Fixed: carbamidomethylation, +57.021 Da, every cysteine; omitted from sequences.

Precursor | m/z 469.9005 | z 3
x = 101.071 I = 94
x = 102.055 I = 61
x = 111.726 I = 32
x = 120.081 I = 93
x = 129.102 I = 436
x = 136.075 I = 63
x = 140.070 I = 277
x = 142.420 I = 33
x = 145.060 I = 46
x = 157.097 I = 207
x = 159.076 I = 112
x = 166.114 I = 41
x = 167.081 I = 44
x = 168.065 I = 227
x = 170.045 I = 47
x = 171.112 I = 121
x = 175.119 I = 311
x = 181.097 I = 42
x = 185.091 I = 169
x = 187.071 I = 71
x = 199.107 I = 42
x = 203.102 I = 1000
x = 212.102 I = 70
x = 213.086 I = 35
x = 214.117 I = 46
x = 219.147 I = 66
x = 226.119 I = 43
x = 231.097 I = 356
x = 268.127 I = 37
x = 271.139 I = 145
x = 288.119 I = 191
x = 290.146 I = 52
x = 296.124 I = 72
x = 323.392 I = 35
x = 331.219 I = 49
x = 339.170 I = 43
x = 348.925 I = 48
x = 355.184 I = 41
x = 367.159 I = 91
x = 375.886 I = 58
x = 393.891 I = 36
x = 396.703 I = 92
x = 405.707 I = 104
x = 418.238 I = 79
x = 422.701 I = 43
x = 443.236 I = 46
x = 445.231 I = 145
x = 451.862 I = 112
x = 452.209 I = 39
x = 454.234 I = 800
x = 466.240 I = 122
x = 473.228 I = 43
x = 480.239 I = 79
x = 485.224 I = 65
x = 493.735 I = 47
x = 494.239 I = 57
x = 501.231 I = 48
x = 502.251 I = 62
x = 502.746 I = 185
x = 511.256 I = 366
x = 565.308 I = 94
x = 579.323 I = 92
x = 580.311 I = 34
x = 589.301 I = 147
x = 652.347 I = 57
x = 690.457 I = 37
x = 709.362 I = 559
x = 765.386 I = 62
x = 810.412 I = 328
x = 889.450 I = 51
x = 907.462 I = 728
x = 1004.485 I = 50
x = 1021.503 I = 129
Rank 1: TEGVNPTGSFKDR
Est. probability: 99%
Other candidates: none found
PTMs: none; Backbone bonds with an ion: 10 of 12; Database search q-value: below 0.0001; Source protein: Threonine synthase (BATR1942_13950, A0ABN3ZDR2); Protein positions: 49-61; Neutral mass: 1406.680 Da; Order taken from the database: T1-E2, G8-S9
Peak annotations: y1 (175.119); y2 (290.146); y3 (418.238); y4 (565.308); y6 (709.362); y6^2+ (355.184); y7 (810.412); y7^2+ (405.707); y8 (907.462); y8^2+ (454.234); y9 (1021.503); y9^2+ (511.256); y11^2+ (589.301); b2 (231.097); b3 (288.119); b5 (501.231); y7-H2O^2+ (396.703); y8-H2O (889.450); y8-H2O^2+ (445.231); y9-NH3 (1004.485); y9-H2O^2+ (502.251); y9-NH3^2+ (502.746); b2-H2O (213.086); a2 (203.102); GV-CO internal (129.102); GS internal (145.060); GV internal (157.097); TG internal (159.076); PT-CO internal (171.112); PT-H2O internal (181.097); EG internal (187.071); PT internal (199.107); NP internal (212.102); VN internal (214.117); GVN internal (271.139); E immonium (102.055); F immonium (120.081)

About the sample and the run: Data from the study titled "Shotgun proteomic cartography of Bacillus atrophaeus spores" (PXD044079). The sample material stems from Bacillus atrophaeus ATCC 9372. Experimental condition: strain: ATCC 9372; material: spores; extract: SDS-PAGE single band, trypsin digest. Proteins were digested with trypsin. Spectrometer: Q Exactive HF.